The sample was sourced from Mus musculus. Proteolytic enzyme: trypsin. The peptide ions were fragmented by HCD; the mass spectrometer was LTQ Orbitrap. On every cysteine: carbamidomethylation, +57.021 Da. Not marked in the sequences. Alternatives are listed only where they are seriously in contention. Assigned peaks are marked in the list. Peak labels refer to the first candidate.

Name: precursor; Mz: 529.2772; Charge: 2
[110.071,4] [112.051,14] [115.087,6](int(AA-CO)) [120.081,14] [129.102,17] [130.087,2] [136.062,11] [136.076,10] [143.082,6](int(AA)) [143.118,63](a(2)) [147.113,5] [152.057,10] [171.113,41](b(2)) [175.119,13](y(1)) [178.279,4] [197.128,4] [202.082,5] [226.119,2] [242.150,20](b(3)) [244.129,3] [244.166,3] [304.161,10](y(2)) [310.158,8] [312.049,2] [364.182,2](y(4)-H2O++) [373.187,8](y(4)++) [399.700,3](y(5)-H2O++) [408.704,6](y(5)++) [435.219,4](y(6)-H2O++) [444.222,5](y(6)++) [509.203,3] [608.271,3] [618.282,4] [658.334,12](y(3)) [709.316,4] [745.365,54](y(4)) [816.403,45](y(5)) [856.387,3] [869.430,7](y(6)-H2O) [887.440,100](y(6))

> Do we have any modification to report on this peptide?
Yes (biotinylation on K6).

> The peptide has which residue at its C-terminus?
The residue is arginine (R).

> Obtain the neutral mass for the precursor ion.
First m/z − 1.00728, then × 2: 1056.540 Da.

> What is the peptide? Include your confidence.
{"AVAASK(bio)ER": "90%"}

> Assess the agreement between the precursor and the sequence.
The m/z should be 529.2766 in theory, so the error is +1.2 ppm.

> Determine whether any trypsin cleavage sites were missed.
No missed sites.

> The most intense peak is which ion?
That peak, m/z 887.440, is y(6): the last 6 residues (AASKER), charge 1+.